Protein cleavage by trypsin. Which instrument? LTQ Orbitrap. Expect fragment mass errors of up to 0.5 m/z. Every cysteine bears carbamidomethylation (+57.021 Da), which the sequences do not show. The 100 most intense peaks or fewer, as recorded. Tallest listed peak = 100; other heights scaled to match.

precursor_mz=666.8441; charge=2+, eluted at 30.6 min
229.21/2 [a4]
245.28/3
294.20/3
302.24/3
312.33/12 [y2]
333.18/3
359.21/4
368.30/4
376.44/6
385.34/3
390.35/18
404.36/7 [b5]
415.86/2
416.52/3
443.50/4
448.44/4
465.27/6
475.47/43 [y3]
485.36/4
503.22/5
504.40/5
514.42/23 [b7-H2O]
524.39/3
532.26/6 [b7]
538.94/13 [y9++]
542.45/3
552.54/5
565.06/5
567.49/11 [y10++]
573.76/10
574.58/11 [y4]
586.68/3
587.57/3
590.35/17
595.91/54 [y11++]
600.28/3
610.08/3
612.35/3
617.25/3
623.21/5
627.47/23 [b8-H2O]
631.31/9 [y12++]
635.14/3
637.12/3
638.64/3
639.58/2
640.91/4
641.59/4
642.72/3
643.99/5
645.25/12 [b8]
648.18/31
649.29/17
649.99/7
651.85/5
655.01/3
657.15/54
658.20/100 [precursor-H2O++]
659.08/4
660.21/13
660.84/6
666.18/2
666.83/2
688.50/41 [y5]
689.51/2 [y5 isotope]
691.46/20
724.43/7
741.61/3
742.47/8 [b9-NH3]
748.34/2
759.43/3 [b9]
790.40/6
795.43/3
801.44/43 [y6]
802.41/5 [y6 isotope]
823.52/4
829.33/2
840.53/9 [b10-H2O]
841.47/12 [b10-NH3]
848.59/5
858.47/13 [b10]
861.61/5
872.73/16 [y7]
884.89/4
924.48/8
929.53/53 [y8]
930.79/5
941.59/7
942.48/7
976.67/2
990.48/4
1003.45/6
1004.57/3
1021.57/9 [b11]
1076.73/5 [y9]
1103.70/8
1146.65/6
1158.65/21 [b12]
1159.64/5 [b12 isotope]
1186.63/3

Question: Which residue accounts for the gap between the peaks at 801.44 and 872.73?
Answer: The residue mass of alanine (A) is 71.04, which matches the gap of 71.29.

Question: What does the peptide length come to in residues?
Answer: 13 residues.

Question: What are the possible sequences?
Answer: AAGGFGALNVYHR [very strong, 99%]

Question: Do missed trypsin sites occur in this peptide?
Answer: None.